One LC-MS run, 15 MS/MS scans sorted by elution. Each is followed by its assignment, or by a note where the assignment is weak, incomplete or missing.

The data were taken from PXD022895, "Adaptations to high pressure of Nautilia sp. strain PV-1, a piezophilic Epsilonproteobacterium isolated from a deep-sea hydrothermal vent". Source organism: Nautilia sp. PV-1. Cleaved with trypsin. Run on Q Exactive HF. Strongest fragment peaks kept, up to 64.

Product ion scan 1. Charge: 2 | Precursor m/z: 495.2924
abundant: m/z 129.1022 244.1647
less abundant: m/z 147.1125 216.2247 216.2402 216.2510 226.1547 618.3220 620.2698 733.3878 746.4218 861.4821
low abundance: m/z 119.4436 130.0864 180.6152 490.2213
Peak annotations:
147.1125	y1
244.1647	y2
733.3878	y7
861.4821	y8
746.4218	b7
129.1022	y1-H2O
130.0864	y1-NH3
226.1547	y2-H2O
Putative peptide: KKAEAFAPK
How sure: 95%

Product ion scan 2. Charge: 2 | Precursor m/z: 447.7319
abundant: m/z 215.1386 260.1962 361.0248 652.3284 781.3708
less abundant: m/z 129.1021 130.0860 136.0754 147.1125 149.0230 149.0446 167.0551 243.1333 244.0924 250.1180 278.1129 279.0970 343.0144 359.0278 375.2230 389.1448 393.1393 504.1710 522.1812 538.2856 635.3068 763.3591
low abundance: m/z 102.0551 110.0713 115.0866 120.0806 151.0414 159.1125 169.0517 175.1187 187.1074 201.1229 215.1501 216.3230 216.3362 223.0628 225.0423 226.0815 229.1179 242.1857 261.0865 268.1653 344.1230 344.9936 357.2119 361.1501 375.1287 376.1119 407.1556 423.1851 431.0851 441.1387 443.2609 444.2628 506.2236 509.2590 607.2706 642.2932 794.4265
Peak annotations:
147.1125	y1
260.1962	y2
375.2230	y3
538.2856	y4
652.3284	y5
781.3708	y6
243.1333	b2
129.1021	y1-H2O
130.0860	y1-NH3
242.1857	y2-H2O
357.2119	y3-H2O
635.3068	y5-NH3
763.3591	y6-H2O
215.1386	a2
201.1229	internal DL-CO
226.0815	internal EN-H2O
229.1179	internal DL
244.0924	internal EN
250.1180	internal NY-CO
278.1129	internal NY
279.0970	internal YD
389.1448	internal ENY-H2O
393.1393	internal NYD
407.1556	internal ENY
506.2236	internal NYDL
522.1812	internal ENYD
102.0551	E immonium
136.0754	Y immonium
Putative peptide: IENYDLK
How sure: 98%

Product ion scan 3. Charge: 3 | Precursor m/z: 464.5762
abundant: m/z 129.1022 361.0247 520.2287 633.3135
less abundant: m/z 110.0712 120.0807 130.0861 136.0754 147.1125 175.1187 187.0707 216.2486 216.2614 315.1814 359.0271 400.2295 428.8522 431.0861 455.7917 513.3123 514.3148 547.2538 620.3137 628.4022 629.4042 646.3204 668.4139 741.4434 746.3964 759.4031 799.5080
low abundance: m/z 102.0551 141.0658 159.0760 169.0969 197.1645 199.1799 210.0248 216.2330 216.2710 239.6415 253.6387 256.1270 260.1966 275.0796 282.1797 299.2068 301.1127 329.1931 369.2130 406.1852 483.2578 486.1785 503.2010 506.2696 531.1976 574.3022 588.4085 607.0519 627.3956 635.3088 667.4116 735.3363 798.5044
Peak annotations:
175.1187	y1
406.1852	y3
520.2287	y4
633.3135	y5
746.3964	y6
547.2538	b5
646.3204	b6
759.4031	b7
503.2010	y4-NH3
483.2578	b5-CH4SO
Putative peptide: M[Oxidation]KDGVVLINC[Carbamidomethyl]AR
How sure: 95%

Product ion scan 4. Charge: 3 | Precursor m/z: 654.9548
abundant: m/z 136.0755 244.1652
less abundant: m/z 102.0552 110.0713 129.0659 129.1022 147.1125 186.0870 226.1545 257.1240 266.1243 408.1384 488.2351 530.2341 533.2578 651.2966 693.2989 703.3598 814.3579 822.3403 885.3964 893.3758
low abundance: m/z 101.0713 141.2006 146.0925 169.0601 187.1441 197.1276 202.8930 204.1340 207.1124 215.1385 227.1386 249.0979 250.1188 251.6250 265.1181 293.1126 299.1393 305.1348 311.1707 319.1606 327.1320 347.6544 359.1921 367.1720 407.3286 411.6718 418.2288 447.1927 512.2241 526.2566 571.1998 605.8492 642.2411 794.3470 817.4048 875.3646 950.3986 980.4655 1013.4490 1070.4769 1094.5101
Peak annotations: none made
Putative peptide: not identified

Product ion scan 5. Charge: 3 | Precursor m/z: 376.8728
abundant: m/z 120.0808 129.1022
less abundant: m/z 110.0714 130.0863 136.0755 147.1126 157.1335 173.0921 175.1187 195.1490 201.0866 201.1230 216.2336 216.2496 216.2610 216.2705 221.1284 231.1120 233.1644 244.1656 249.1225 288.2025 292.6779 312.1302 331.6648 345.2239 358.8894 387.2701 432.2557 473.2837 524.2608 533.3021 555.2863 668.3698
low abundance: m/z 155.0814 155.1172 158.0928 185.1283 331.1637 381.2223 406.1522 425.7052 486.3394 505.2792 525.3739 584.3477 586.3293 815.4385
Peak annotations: none made
Putative peptide: unidentified

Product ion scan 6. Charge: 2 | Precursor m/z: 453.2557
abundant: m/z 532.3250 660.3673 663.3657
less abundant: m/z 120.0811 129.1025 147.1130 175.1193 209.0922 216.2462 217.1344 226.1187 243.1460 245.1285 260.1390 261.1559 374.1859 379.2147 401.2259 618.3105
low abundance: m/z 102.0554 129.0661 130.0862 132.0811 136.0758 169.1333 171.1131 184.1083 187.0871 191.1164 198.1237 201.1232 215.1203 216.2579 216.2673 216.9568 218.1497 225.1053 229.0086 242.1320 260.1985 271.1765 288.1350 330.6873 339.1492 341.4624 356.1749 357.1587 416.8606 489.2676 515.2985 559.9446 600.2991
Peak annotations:
175.1193	y1
532.3250	y4
663.3657	y5
243.1460	b2
374.1859	b3
618.3105	b5
271.1765	y2-NH3
515.2985	y4-NH3
226.1187	b2-NH3
356.1749	b3-H2O
357.1587	b3-NH3
600.2991	b5-H2O
217.1344	internal PF-CO
245.1285	internal PF
120.0811	F immonium
Putative peptide: NKMPFLR
How sure: 70%
Also possible: none of these, probability 30%

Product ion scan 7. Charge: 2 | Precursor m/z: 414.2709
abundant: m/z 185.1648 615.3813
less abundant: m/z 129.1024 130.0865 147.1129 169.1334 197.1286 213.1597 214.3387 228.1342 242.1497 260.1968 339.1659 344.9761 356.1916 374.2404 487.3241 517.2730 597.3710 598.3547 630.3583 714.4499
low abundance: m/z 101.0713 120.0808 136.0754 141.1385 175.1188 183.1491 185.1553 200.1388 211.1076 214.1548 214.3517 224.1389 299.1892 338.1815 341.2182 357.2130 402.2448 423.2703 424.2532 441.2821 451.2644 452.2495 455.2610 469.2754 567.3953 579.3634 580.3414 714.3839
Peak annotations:
147.1129	y1
260.1968	y2
374.2404	y3
487.3241	y4
615.3813	y5
714.4499	y6
213.1597	b2
341.2182	b3
129.1024	y1-H2O
130.0865	y1-NH3
357.2130	y3-NH3
598.3547	y5-NH3
185.1648	a2
200.1388	internal VQ-CO
214.1548	internal QL-CO
228.1342	internal VQ
242.1497	internal QL
356.1916	internal QLN
455.2610	internal VQLN
469.2754	internal QLNI
101.0713	Q immonium
Putative peptide: IVQLNIK
How sure: 95%

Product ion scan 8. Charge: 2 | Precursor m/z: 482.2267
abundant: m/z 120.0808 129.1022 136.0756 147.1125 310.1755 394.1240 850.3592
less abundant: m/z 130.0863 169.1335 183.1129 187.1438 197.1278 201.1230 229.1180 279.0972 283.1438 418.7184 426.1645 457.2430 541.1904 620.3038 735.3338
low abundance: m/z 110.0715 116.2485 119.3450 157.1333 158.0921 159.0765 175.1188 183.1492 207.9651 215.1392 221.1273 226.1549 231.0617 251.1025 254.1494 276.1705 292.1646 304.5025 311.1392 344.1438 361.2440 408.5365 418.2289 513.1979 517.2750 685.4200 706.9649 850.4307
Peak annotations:
147.1125	y1
310.1755	y2
735.3338	y5
850.3592	y6
229.1180	b2
129.1022	y1-H2O
130.0863	y1-NH3
292.1646	y2-H2O
201.1230	a2
251.1025	internal DY-CO
279.0972	internal DY
426.1645	internal FDY
541.1904	internal DFDY
120.0808	F immonium
136.0756	Y immonium
Putative peptide: IDFDYYK
How sure: 45%
Also possible: none of these, probability 55%

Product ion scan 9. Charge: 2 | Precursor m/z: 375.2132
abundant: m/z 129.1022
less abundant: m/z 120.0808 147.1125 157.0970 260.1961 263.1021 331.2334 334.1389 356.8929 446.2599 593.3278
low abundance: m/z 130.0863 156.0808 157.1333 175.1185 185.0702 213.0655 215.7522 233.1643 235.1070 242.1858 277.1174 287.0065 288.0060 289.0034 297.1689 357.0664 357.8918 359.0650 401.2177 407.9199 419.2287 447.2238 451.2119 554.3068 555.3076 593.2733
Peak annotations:
147.1125	y1
260.1961	y2
331.2334	y3
446.2599	y4
593.3278	y5
297.1689	y5^2
157.0970	b2
130.0863	y1-NH3
242.1858	y2-H2O
129.1022	a2
235.1070	internal FD-CO
263.1021	internal FD
334.1389	internal FDA
447.2238	internal FDAL
120.0808	F immonium
Putative peptide: GVFDALK
How sure: 85%
Also possible: none of these, probability 15%

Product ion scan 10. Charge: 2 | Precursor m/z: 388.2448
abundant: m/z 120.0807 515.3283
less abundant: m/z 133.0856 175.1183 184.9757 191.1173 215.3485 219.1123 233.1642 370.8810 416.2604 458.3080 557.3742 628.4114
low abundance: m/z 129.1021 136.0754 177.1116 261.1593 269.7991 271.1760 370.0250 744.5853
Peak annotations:
175.1183	y1
458.3080	y4
557.3742	y5
219.1123	b2
271.1760	y2-NH3
191.1173	a2
120.0807	F immonium
Putative peptide: AFVGILR
How sure: 60%
Also possible: none of these, probability 40%

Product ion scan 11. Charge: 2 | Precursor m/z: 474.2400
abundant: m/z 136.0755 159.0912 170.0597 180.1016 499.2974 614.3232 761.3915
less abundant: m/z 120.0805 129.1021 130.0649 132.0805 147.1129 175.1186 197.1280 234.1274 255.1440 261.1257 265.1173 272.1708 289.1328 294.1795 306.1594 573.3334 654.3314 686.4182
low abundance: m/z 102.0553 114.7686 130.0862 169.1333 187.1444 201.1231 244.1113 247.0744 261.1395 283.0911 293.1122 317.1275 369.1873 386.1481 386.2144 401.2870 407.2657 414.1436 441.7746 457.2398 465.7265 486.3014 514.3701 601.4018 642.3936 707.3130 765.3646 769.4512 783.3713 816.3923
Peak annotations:
175.1186	y1
272.1708	y2
386.2144	y3
499.2974	y4
614.3232	y5
761.3915	y6
255.1440	y2-NH3
369.1873	y3-NH3
306.1594	a2
465.7265	parent-NH3^2
120.0805	F immonium
159.0912	W immonium
Putative peptide: WFDINPR
How sure: 99%

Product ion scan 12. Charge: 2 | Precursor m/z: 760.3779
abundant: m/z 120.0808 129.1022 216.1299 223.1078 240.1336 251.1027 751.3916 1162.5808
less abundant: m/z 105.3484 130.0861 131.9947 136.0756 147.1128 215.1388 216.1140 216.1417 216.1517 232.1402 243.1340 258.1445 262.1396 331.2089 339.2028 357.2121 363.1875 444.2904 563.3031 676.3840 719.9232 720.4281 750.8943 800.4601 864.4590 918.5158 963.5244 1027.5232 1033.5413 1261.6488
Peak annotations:
232.1402	y2
331.2089	y3
444.2904	y4
864.4590	y8
1027.5232	y9
251.1027	b2
800.4601	y8-CH4SO
963.5244	y9-CH4SO
223.1078	a2
136.0756	Y immonium
Putative peptide: SYLEYSM[Oxidation]SVIVGR
How sure: 85%
Also possible: none of these, probability 15%

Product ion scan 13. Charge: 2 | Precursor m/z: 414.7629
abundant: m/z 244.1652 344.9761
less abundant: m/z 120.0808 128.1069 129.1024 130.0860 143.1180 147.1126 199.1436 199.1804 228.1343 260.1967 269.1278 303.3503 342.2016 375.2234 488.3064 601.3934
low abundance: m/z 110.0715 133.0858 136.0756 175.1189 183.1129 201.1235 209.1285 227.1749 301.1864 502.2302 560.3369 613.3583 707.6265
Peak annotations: none made
Putative peptide: no confident match

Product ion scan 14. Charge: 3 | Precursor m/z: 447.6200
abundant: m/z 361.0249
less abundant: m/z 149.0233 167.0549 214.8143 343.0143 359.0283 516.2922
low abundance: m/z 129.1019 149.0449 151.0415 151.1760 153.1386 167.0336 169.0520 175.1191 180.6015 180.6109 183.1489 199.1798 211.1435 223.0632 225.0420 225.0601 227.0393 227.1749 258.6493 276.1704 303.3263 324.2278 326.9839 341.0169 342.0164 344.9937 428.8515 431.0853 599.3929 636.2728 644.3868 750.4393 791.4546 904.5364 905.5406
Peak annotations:
175.1191	y1
516.2922	y4
258.6493	y4^2
644.3868	y5
904.5364	y7
227.1749	b2
324.2278	b3
199.1798	a2
905.5406	y7 iso1
Putative peptide: LLPLFLKPPFR
How sure: 85%
Also possible: none of these, probability 15%

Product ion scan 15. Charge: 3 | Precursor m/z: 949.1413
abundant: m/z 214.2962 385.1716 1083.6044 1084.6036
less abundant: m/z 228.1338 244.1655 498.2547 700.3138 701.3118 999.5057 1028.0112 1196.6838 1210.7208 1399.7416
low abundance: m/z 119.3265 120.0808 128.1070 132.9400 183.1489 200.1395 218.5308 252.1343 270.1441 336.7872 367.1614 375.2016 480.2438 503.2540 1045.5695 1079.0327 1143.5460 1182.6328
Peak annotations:
244.1655	y2
1045.5695	y9
1182.6328	y10
999.5057	y17^2
1028.0112	y18^2
228.1338	b2
375.2016	b3
200.1395	a2
385.1716	internal ETGP
120.0808	F immonium
Putative peptide: LNFSVETGPLVEDDFHNFEALNLPK
How sure: 90%